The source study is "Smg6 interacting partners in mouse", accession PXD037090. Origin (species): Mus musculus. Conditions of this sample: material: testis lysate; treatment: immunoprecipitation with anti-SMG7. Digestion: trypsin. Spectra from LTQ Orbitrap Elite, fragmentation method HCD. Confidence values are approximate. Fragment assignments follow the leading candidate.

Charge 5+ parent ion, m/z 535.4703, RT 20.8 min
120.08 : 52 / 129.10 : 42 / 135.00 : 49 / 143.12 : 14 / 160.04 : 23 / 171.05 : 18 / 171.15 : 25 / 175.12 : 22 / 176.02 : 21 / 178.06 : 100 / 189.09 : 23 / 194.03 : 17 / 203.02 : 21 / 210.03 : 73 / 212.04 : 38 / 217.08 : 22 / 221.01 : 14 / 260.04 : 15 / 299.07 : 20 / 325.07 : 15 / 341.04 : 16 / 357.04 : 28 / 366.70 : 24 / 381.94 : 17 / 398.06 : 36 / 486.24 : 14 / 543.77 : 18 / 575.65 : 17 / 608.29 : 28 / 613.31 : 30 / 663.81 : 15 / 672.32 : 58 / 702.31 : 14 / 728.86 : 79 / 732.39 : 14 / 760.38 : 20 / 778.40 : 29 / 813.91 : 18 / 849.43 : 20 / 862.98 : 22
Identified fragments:
- 175.12: y(1)+
- 702.31: y(5)+
- 543.77: y(8)++
- 608.29: y(9)++
- 672.32: y(10)++
- 728.86: y(11)++
- 486.24: y(11)+++
- 778.40: y(12)++
- 813.91: y(13)++
- 849.43: y(14)++
- 613.31: b(6)+
- 760.38: b(7)+
- 663.81: y(10)-NH3++
- 732.39: a(7)+
- 120.08: imm F
Sequences that fit:
1) SQRPSGFSEAAVLQEIRDHC(cam)TER | 0.90
PTMs: carbamidomethylation on C20
Theoretical neutral mass: 2672.2725 Da
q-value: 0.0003
Organism: Mus musculus
Order not shown by the fragments: S1-G6, S8-E9, I16-D18, H19-E22